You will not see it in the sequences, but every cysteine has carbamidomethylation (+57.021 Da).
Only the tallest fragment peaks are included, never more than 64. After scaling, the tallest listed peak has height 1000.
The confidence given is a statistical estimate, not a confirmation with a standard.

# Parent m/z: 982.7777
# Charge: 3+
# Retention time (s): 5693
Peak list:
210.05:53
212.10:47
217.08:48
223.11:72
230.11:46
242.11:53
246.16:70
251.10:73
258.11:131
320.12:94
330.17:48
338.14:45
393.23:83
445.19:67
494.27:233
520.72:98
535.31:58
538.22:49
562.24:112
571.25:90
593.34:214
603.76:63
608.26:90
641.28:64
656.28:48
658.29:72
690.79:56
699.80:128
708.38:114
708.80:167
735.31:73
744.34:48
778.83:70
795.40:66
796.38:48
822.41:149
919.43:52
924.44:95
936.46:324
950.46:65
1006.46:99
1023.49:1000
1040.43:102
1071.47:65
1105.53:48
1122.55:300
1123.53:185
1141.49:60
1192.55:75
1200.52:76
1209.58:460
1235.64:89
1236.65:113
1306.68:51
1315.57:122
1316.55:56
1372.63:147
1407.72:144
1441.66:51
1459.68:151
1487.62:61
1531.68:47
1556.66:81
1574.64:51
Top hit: SSTPATHLEM(ox)EDTASYSVSNNDVTFAR, probability 0.99
PTMs: oxidation on M10
Error: +4.3 ppm
Backbone bonds with an ion: 18 of 26
Protein: Zinc finger protein-like 1 homolog (Y45G12B.2, Q9N4Y9)
Taxon: Caenorhabditis elegans
Ion assignments:
217.08 internal-DT
223.11 internal-SY-CO
246.16 y2
251.10 internal-SY
258.11 b3-H2O
320.12 internal-SYS-H2O
338.14 internal-SYS
393.23 y3
494.27 y4
593.34 y5
658.29 b12++
699.80 b13-H2O++
708.38 y6
708.80 b13++
735.31 b14-H2O++
778.83 b15-H2O++
795.40 b8
822.41 y7
919.43 y8-NH3
924.44 b9
936.46 y8
1006.46 y9-NH3
1023.49 y9
1071.47 b10
1105.53 y10-NH3
1122.55 y10
1192.55 y11-NH3
1200.52 b11
1209.58 y11
1315.57 b12
1372.63 y12
1441.66 y13-H2O
1459.68 y13
1487.62 b14
1556.66 b15-H2O
1574.64 b15

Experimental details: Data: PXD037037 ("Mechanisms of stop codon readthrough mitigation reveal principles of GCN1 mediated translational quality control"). Organisms in this study: Caenorhabditis elegans and Homo sapiens. The protein sample was treated with trypsin for digestion. How were the spectra acquired? On Q Exactive HF, using HCD.